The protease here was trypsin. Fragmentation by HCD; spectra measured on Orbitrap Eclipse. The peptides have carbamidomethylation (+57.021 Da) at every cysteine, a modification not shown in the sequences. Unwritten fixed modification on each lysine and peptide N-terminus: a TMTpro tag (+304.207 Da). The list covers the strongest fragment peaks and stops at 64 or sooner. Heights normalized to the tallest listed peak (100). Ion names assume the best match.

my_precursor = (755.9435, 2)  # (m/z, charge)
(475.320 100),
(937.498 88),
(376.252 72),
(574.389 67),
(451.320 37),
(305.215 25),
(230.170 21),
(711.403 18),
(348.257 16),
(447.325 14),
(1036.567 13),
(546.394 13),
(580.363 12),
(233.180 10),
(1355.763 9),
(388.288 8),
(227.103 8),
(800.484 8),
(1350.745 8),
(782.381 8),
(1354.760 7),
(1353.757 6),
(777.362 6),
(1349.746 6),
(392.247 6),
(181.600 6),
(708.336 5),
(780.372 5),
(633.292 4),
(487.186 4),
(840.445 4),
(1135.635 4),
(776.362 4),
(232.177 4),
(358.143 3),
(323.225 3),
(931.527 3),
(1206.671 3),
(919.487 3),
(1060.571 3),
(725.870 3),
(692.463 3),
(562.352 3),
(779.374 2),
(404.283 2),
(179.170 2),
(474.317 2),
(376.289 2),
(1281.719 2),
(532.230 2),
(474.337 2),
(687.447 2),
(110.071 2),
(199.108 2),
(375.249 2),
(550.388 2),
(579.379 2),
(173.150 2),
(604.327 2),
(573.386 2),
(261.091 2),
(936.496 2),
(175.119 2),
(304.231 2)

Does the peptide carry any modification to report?
Modifications to report: none.

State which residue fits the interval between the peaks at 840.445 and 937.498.
The observed gap, 97.053, agrees with the residue mass of proline (P), 97.053.

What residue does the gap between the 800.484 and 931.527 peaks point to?
It works out to 131.043, which fits methionine (M) (residue mass 131.040).

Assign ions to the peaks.
451.320: y1 +K, 580.363: y2 +E, 711.403: y3 +M, 840.445: y4 +E, 937.498: y5 +P, 1036.567: y6 +V, 1135.635: y7 +V, 376.252: b1 +A, 475.320: b2 +V, 574.389: b3 +V, 800.484: b5 +PE, 931.527: b6 +M, 1060.571: b7 +E, 562.352: y2-18, 919.487: y5-18, 348.257: a1, 447.325: a2, 546.394: a3, 199.108: internal-PE-28, 227.103: internal-PE, 261.091: internal-EM, 358.143: internal-PEM, 487.186: internal-PEME, 305.215: whole tag

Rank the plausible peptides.
AVVPEMEK
Confidence in the match: secure

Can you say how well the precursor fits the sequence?
Referenced to the computed m/z of 755.9434, the error is +0.2 ppm.

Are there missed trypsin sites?
There are none.

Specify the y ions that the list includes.
y1, y2, y3, y4, y5, y6 and y7.